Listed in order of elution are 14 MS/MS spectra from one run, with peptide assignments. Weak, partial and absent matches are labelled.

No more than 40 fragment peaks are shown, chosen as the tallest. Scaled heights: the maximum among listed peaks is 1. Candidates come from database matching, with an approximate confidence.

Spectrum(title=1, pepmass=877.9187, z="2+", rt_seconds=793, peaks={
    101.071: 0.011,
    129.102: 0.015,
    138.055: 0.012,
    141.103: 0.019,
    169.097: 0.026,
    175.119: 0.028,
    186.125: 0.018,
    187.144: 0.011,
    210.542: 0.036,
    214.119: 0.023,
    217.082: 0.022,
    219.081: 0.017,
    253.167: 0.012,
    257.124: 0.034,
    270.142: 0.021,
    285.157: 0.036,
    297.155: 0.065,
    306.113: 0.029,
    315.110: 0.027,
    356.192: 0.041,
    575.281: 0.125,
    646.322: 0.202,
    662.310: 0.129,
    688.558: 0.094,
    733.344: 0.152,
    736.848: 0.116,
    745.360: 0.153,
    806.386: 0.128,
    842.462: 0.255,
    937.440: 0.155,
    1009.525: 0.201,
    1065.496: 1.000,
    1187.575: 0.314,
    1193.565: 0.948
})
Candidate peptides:
  YTPAQQGAQYASGAGQR at M+1, 90%
Annotated peaks:
101.07	Q immonium
141.10	internal-PA-CO
169.10	internal-PA
175.12	y1
257.12	internal-QQ
270.14	internal-TPA
297.16	internal-PAQ
575.28	y6
646.32	y7
736.85	y15-NH3(2+)
745.36	y15(2+)
937.44	y9
1065.50	y11
1193.57	y12

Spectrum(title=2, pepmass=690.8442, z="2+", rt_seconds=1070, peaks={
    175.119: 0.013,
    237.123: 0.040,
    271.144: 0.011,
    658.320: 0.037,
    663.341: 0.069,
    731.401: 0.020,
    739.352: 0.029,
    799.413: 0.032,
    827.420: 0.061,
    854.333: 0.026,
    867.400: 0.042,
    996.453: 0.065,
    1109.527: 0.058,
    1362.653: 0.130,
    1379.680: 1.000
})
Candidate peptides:
  NRIEQWYQSR at M+1, 99%
Annotated peaks:
175.12	y1
739.35	y5
827.42	b6
867.40	y6
996.45	y7
1109.53	y8
1379.68	prec

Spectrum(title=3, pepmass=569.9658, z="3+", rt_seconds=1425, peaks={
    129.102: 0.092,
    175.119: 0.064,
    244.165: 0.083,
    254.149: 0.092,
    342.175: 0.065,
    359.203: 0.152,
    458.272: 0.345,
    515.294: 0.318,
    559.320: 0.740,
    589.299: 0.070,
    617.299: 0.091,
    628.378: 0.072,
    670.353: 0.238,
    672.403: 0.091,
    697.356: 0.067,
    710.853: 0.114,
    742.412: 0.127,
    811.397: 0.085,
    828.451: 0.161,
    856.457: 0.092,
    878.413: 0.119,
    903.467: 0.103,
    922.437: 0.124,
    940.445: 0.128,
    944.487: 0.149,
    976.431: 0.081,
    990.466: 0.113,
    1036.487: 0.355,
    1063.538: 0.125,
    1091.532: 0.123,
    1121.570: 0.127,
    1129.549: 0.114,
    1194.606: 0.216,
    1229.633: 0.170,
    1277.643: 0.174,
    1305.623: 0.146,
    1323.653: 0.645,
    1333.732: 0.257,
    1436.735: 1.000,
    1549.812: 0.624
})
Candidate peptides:
  GTLLEKEENITVSPR with a sodium ion in place of a proton (+21.982 Da) (unlocalised), 90%
Annotated peaks:
175.12	y1
244.17	a3
254.15	b3-H2O
342.18	y3-NH3
359.20	y3
458.27	y4
559.32	y5
589.30	y10-NH3(2+)
617.30	b11-NH3(2+)
672.40	y6
922.44	b8
1036.49	b9
1194.61	y10
1323.65	y11
1436.74	b13
1549.81	y13

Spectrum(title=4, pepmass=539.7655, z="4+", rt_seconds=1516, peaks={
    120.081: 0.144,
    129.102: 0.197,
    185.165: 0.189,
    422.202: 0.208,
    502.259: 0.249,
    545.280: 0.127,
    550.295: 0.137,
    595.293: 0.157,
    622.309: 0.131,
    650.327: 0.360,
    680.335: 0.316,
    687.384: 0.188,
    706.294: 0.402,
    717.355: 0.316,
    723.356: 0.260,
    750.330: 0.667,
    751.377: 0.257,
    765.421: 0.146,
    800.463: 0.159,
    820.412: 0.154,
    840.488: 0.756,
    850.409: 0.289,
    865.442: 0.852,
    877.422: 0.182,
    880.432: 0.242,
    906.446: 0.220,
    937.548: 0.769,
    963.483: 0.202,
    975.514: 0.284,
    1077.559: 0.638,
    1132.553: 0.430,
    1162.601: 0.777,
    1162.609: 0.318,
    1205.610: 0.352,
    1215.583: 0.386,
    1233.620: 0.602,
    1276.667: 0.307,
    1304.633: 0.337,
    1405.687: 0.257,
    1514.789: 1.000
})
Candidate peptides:
  RDYPRPAFETAETFQEAK, 55%
Annotated peaks:
120.08	F immonium
129.10	y1-H2O
502.26	b8(2+)
622.31	y5
717.36	b12(2+)
723.36	y6
1132.55	b9
1205.61	a10
1215.58	b10-H2O
1233.62	b10
1304.63	b11

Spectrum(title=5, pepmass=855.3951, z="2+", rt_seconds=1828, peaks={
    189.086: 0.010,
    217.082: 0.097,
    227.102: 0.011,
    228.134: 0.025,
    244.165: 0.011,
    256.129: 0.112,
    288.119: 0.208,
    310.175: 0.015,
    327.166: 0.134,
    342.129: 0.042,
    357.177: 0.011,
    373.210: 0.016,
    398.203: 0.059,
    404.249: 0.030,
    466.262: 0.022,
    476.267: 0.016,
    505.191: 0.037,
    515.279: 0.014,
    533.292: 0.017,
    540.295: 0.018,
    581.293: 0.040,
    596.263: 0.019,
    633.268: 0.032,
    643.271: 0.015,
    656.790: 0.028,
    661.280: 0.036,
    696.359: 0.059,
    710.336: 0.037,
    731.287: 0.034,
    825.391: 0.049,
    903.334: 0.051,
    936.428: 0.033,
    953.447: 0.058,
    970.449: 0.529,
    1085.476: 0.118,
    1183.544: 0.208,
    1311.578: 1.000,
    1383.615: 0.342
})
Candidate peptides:
  (+27.99)-NLAAETEQEYEKEK, 90%
Annotated peaks:
228.13	a2
256.13	b2
327.17	b3
398.20	b4
404.25	y3
515.28	y4-H2O
533.29	y4
656.79	y10(2+)
696.36	y5
825.39	y6
936.43	y7-NH3
953.45	y7
1183.54	y9
1383.62	y11

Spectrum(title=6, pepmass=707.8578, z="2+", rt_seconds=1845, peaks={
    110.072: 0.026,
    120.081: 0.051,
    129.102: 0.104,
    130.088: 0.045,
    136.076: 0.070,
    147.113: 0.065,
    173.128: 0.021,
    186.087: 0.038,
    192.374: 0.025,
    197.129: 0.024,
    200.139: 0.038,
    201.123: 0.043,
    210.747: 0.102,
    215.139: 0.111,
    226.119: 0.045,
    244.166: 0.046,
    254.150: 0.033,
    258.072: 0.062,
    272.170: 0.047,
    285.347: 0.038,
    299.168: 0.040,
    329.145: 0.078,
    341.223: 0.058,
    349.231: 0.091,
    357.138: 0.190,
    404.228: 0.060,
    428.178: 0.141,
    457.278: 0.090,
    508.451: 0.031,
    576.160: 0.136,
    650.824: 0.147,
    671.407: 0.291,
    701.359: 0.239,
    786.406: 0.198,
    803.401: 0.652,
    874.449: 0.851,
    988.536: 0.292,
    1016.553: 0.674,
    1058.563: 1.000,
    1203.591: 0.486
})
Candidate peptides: unidentified

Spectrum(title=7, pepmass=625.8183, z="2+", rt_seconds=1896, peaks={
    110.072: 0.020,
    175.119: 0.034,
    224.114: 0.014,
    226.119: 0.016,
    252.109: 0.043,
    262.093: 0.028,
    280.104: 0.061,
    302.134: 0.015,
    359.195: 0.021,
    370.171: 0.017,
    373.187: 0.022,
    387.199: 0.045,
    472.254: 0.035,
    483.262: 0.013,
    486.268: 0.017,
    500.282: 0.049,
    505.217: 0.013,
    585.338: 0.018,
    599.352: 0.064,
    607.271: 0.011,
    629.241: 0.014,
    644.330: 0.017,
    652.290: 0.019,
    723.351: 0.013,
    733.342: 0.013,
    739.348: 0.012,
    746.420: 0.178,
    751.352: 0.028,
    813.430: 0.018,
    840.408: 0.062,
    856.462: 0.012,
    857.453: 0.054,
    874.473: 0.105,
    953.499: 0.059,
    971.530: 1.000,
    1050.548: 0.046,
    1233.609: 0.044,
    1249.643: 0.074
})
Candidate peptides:
  (+27.99)-NHPQFVLPDR, 90%
Annotated peaks:
110.07	H immonium
175.12	y1
226.12	internal-PQ
252.11	a2
262.09	b2-H2O
280.10	b2
370.17	y3-NH3
373.19	internal-PQF
387.20	y3
472.25	internal-PQFV
486.27	y8(2+)
500.28	y4
505.22	b4
585.34	internal-PQFVL
599.35	y5
652.29	b5
733.34	b6-H2O
746.42	y6
751.35	b6
856.46	y7-H2O
857.45	y7-NH3
874.47	y7
971.53	y8

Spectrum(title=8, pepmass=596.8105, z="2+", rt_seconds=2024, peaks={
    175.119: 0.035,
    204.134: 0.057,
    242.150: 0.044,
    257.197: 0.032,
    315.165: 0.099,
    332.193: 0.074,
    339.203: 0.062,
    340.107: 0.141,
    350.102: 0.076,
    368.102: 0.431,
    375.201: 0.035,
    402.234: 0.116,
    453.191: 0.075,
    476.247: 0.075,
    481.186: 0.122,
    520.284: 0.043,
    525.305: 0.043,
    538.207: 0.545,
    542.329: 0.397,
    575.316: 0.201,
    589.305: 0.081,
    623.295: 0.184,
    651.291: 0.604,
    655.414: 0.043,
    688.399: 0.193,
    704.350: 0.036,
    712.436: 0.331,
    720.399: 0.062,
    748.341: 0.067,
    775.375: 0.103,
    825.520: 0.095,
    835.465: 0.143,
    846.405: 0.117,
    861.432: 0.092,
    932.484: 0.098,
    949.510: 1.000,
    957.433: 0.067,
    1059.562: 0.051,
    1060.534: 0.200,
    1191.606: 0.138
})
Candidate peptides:
  C(+39.99)SHLGLPIQGK, 75%
Annotated peaks:
204.13	y2
242.15	internal-IQ
315.17	y3-NH3
332.19	y3
339.20	internal-PIQ
340.11	a3
368.10	b3
453.19	a4
481.19	b4
525.31	y10(2+)
538.21	b5
542.33	y5
623.30	a6
651.29	b6
655.41	y6
712.44	y7
748.34	b7
825.52	y8
861.43	b8

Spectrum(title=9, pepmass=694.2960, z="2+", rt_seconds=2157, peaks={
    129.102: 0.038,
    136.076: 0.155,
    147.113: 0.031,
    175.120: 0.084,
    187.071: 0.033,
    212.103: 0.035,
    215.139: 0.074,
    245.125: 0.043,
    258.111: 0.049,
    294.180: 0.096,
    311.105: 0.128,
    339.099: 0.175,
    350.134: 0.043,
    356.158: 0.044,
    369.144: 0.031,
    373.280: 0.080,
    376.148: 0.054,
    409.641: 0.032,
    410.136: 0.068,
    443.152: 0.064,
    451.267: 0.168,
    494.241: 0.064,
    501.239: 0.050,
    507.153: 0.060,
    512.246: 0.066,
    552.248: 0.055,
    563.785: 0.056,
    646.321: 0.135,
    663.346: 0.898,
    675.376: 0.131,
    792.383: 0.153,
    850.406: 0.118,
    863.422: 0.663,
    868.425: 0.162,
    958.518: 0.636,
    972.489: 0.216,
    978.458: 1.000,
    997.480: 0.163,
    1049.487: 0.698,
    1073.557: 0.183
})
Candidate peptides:
  (+27.99)-M(+15.99)YADAEPDYLR, 70%
Annotated peaks:
136.08	Y immonium
175.12	y1
187.07	internal-AD
311.11	a2
339.10	b2
350.13	internal-YAD
376.15	internal-PDY
410.14	b3
451.27	y3
507.15	b4-H2O
646.32	y5-NH3
663.35	y5
792.38	y6
863.42	y7
978.46	y8
1049.49	y9

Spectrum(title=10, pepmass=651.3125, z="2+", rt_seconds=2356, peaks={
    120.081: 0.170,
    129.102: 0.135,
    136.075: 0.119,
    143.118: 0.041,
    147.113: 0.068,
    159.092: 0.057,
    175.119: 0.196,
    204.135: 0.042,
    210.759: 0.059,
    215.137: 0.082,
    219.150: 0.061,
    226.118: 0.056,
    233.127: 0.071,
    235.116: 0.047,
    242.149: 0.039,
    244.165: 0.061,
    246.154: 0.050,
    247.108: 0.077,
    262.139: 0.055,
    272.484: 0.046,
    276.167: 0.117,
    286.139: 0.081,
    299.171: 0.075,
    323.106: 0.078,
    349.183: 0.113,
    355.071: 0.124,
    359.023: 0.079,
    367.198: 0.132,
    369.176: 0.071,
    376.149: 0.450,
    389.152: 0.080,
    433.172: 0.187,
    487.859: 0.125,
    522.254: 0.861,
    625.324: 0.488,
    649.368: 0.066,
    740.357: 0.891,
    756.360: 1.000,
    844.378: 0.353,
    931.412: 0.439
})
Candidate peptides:
  (+27.99)-AFEGIPHPYDK, 90%
Annotated peaks:
120.08	F immonium
129.10	y1-H2O
136.08	Y immonium
147.11	y1
235.12	internal-PH
247.11	b2
262.14	y2
376.15	b3
433.17	b4
522.25	y4
756.36	y6

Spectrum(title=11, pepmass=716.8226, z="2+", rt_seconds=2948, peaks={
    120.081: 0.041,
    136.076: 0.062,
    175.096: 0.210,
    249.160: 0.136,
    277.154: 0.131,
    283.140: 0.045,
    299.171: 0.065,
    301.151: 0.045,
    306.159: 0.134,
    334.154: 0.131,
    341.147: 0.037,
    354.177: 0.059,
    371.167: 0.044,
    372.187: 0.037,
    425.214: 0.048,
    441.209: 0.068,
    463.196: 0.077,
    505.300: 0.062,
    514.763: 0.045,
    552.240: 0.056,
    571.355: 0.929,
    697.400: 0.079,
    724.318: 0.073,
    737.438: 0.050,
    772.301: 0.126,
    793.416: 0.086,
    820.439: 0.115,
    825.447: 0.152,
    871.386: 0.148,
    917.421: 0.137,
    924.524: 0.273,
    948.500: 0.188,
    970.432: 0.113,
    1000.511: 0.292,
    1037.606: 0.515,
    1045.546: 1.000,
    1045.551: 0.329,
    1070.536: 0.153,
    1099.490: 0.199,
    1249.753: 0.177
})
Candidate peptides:
  FWEVVSDEHGID, 90%
Annotated peaks:
120.08	F immonium
306.16	a2
334.15	b2
441.21	y4
463.20	b3
552.24	y5-H2O
772.30	y7
871.39	y8
970.43	y9
1099.49	y10

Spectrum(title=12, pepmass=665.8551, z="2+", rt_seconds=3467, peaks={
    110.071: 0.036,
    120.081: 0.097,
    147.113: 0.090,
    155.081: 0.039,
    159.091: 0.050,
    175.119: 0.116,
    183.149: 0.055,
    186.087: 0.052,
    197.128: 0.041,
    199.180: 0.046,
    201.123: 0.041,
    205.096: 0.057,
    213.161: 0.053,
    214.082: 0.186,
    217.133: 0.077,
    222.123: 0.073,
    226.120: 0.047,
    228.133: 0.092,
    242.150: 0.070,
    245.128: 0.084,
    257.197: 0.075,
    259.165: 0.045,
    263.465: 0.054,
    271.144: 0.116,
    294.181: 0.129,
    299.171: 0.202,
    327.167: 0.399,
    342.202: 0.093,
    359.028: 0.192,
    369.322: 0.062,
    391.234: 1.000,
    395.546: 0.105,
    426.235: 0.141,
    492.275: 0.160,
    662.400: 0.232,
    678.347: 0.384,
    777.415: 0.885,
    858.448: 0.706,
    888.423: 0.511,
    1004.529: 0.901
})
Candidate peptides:
  (+27.99)-NAIVQVDATPFK, 90%
Annotated peaks:
120.08	F immonium
147.11	y1
186.09	a2
213.16	internal-IV
214.08	b2
217.13	internal-PF-CO
228.13	internal-VQ
245.13	internal-PF
294.18	y2
299.17	a3
327.17	b3
391.23	y3
426.24	b4
678.35	y6
777.42	y7

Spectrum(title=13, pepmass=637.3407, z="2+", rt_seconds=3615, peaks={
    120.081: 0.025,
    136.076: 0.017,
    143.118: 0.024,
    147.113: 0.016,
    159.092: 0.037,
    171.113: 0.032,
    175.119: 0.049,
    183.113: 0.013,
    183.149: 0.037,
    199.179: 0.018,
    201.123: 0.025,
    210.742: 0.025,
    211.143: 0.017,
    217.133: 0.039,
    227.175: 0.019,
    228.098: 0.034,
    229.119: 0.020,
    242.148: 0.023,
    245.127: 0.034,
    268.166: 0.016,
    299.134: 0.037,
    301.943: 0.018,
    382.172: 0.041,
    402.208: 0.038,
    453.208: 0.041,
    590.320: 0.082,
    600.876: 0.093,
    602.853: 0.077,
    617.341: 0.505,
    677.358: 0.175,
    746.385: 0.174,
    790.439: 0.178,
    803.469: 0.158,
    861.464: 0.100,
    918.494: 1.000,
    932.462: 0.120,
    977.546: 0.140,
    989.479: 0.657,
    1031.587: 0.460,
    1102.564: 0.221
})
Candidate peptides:
  AVLGWEPTPFR at M+1, 99%
Annotated peaks:
120.08	F immonium
143.12	a2
159.09	W immonium
171.11	b2
175.12	y1
402.21	y3-NH3
617.34	y5
746.39	y6
932.46	y7
989.48	y8
1102.56	y9

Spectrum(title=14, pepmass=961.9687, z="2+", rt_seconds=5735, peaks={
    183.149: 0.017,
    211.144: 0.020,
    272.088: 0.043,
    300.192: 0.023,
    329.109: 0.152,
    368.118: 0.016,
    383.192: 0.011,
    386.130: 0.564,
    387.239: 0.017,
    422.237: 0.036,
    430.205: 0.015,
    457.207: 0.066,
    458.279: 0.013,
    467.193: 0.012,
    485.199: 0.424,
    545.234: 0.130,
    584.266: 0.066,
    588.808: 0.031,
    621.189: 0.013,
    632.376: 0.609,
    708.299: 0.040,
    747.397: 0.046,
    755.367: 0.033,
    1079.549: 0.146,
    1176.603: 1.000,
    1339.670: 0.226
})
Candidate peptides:
  (+27.99)-GDAGGVVYPGGAFDPLGFAK, 90%
Annotated peaks:
183.15	internal-PL-CO
211.14	internal-PL
272.09	b3
329.11	b4
368.12	b5-H2O
383.19	internal-DPLG
386.13	b5
422.24	y4
430.21	internal-PGGAF
457.21	a6
467.19	b6-H2O
485.20	b6
545.23	internal-PGGAFD
584.27	b7
588.81	y12(2+)
632.38	y6
747.40	y7
1079.55	y11
1176.60	y12
1339.67	y13

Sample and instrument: The sample was taken from Chlamydomonas reinhardtii. Proteolysis was carried out with trypsin. Spectrometer: Q Exactive HF.